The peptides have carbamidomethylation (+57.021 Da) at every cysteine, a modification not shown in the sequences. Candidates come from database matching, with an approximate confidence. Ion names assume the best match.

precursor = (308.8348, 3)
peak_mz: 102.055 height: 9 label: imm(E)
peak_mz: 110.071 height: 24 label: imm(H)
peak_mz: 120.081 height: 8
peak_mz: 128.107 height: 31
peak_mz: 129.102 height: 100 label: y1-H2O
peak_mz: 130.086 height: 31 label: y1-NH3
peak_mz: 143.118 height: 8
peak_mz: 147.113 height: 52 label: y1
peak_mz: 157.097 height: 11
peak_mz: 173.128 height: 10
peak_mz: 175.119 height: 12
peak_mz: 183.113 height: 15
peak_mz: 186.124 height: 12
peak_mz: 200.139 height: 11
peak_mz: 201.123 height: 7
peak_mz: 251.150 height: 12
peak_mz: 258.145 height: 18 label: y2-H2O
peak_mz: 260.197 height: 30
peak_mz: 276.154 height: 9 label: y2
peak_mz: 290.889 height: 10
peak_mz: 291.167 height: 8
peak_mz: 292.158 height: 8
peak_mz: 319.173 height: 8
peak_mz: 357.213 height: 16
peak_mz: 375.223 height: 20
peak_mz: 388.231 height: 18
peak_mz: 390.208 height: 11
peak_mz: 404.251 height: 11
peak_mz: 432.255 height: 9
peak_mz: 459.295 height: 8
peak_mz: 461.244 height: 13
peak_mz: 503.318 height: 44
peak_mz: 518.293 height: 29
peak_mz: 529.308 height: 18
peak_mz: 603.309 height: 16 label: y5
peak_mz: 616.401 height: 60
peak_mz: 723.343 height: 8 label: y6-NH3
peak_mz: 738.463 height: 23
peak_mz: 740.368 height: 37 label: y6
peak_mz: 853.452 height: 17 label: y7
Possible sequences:
1. ALHVNNEK, 0.99
Modified residues: none | Molecular formula: C39H65N13O13 | Theoretical neutral mass: 923.4825 Da | Precursor error: +0.1 ppm | Intensity explained: 40% | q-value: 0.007 | Order not fixed by the main ion series: V4-N6

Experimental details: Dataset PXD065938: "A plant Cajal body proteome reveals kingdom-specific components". The origin of the sample is Nicotiana benthamiana. The sample: material: leaf nuclear fractions and isolated Cajal bodies; extract: fluorescence-activated sorted nuclei and particles, crosslink reversed; method: label-free, Orbitrap Exploris 480, top20 HCD; pooled peak list. The proteins had been digested by trypsin. Peaks come from MaxQuant's processed lists, in which most multiply charged fragments are given as 1+.